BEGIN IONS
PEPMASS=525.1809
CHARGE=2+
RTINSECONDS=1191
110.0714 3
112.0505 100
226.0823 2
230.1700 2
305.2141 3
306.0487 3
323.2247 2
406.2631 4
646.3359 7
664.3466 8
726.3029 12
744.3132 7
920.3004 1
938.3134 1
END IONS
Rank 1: (ac)-S(ph)NS(ph)RNNR
Match confidence: uncertain
Peak annotations:
726.3029: y5
226.0823: b2-H3PO4
306.0487: b2-H2O

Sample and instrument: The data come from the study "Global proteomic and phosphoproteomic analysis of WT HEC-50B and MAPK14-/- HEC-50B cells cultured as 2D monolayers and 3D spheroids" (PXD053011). Taxon: Homo sapiens. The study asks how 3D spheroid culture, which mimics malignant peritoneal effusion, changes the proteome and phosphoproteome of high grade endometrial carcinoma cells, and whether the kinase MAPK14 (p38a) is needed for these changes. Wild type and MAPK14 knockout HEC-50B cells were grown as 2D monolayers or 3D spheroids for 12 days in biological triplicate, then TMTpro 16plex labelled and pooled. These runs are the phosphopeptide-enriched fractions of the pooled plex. Sample conditions: strain: HEC-50B; material: cells; time: 12 days culture; extract: phosphopeptides (Fe-NTA enrichment); mixed conditions: wild type and MAPK14 knockout, 2D monolayer and 3D spheroid; fraction: 2. Proteins were cut into peptides with trypsin. Precursors were fragmented using HCD; instrument: Orbitrap Exploris 480.